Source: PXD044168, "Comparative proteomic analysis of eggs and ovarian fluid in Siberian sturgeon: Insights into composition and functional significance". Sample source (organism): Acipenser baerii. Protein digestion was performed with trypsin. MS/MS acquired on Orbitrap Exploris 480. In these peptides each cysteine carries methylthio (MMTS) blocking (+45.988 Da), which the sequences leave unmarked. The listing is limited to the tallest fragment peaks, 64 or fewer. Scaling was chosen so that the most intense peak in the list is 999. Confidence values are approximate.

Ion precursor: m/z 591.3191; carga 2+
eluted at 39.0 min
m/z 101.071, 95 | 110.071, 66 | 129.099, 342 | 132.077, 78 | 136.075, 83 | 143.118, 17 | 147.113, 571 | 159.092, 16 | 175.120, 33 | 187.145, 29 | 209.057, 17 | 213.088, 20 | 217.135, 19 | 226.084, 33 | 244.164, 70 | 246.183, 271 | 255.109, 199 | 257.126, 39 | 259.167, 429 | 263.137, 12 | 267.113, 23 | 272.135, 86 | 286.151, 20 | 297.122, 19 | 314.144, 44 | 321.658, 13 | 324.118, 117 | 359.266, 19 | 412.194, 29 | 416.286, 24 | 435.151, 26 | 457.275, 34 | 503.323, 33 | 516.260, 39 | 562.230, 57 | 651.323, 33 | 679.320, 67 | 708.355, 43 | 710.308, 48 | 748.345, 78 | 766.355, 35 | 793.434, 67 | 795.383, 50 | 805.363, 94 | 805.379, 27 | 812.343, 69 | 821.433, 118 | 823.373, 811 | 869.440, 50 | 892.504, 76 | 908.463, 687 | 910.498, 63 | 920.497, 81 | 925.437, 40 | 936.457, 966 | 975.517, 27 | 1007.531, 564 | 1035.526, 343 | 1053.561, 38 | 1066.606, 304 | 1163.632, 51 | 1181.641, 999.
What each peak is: 147.113 (y1) | 246.183 (y2) | 359.266 (y3) | 416.286 (y4) | 503.323 (y5) | 910.498 (y8) | 1066.606 (y9) | 272.135 (b2) | 516.260 (b4) | 679.320 (b5) | 766.355 (b6) | 823.373 (b7) | 412.194 (b7²⁺) | 936.457 (b8) | 1035.526 (b9) | 892.504 (y8-H2O) | 255.109 (b2-NH3) | 748.345 (b6-H2O) | 805.363 (b7-H2O) | 651.323 (a5) | 795.383 (a7) | 908.463 (a8) | 1007.531 (a9) | 136.075 (imm. Y)
Ranking:
- DRPFYSGLVK (confident, 99%)
Mods: none
Share of listed intensity explained: 62%
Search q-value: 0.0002
Stretches of unproven order: P3-F4